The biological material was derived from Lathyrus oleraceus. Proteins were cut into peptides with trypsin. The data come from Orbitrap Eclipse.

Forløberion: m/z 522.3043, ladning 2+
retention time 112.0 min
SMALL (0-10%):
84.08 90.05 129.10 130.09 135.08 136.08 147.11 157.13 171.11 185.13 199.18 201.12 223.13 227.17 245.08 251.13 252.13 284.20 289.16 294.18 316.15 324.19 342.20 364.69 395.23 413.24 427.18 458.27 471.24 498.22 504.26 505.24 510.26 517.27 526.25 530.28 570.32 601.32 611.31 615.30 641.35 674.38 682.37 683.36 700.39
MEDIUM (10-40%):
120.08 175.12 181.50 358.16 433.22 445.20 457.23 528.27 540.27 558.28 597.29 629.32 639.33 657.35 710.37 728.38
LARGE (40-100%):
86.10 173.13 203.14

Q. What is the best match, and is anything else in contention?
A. SIDELVAILA
How sure: 99%

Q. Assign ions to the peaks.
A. 90.05 (y1) | 203.14 (y2) | 201.12 (b2) | 316.15 (b3) | 445.20 (b4) | 558.28 (b5) | 657.35 (b6) | 728.38 (b7) | 185.13 (y2-H2O) | 427.18 (b4-H2O) | 540.27 (b5-H2O) | 639.33 (b6-H2O) | 710.37 (b7-H2O) | 173.13 (a2) | 530.28 (a5) | 700.39 (a7) | 171.11 (internal VA) | 199.18 (internal IL-CO) | 227.17 (internal IL) | 245.08 (internal DE) | 284.20 (internal LVA) | 324.19 (internal ELV-H2O) | 342.20 (internal ELV) | 358.16 (internal IDE) | 413.24 (internal ELVA) | 457.23 (internal DELV) | 471.24 (internal IDEL) | 86.10 (imm(L/I))

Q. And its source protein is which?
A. Photosynthetic NDH subunit of lumenal location 2 (KIW84_023471, A0A9D4YFL2, Pisum sativum), residues 201 to 210.

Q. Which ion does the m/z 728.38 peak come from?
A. At m/z 728.38: b7, corresponding to the first 7 residues (SIDELVA), charge 1+.

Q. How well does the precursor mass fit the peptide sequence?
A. A theoretical m/z of 522.3028 puts the error at +2.9 ppm.

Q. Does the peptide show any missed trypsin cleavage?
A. No.